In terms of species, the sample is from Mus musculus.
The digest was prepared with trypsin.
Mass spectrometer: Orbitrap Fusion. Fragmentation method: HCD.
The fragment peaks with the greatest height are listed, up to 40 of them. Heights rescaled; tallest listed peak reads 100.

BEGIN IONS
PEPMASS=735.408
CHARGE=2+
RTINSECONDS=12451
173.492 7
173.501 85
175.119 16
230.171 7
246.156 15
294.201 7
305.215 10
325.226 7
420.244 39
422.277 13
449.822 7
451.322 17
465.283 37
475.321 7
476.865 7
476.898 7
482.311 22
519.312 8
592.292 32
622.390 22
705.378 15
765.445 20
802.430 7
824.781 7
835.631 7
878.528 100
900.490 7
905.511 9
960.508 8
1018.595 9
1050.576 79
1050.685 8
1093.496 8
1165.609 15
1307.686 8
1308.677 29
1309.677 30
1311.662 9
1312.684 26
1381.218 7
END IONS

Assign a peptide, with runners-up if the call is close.
(tmtpro)-N(deam)GDLPWPPLR - 99%

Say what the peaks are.
175.119 -> y1; 482.311 -> y4; 765.445 -> y6; 878.528 -> y7; 1050.576 -> y9; 420.244 -> b1; 592.292 -> b3; 705.378 -> b4; 802.430 -> b5; 465.283 -> y4-NH3; 305.215 -> intact tag